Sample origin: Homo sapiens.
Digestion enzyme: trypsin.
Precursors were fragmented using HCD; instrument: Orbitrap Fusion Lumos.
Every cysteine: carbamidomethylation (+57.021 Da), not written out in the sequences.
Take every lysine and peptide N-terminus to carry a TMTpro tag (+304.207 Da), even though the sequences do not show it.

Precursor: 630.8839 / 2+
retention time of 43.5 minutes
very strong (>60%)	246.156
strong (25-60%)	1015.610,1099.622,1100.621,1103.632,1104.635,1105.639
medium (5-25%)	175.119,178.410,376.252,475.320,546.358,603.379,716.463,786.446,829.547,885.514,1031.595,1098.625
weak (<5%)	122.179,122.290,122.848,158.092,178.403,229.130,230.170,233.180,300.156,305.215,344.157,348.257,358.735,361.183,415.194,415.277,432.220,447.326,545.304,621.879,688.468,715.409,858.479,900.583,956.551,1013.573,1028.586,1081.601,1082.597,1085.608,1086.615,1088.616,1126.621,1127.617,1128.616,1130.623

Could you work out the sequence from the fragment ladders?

The precursor at m/z 630.8839 with charge 2+ has a neutral mass of 1259.753 Da.

For the y series, read from the C-terminus and start from water plus a proton (19.018):
y1 175.119: +156.101 = R
y2 246.156: +71.037 = A
y3 361.183: +115.027 = D
y4 432.220: +71.037 = A
y5 545.304: +113.084 = L/I
y7 715.409: +170.105 = perhaps A + V, or G + L/I (order unknown)
y8 786.446: +71.037 = A
y9 885.514: +99.068 = V
Step from the last y ion to MH+: 375.25 = A with the terminal +304.21

For the b series, read from the N-terminus and start from a proton (1.007):
b1 376.252: +375.245 = A with the terminal +304.21
b2 475.320: +99.068 = V
b3 546.358: +71.038 = A
b4 603.379: +57.021 = G
b5 716.463: +113.084 = L/I
b6 829.547: +113.084 = L/I
b7 900.583: +71.036 = A
b8 1015.610: +115.027 = D
Last b -> MH+ - H2O (whole peptide): 227.14 = perhaps A + R, or L/I + N, or Q + V (order unknown)

The sequence assigned to this spectrum is AVAGLLADAR, and its computed mass is 1259.752 Da. The steps do not tell L from I, so the letters chosen there are not shown by the ladders.

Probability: 99%
Peak annotations:
  175.12 y1+
  246.16 y2+
  361.18 y3+
  432.22 y4+
  545.30 y5+
  715.41 y7+
  786.45 y8+
  885.51 y9+
  376.25 b1+
  475.32 b2+
  546.36 b3+
  603.38 b4+
  716.46 b5+
  829.55 b6+
  900.58 b7+
  1015.61 b8+
  158.09 y1-NH3+
  229.13 y2-NH3+
  344.16 y3-NH3+
  415.19 y4-NH3+
  348.26 a1+
  447.33 a2+
  688.47 a5+
  621.88 precursor-H2O++
  300.16 LAD internal
  305.22 whole tag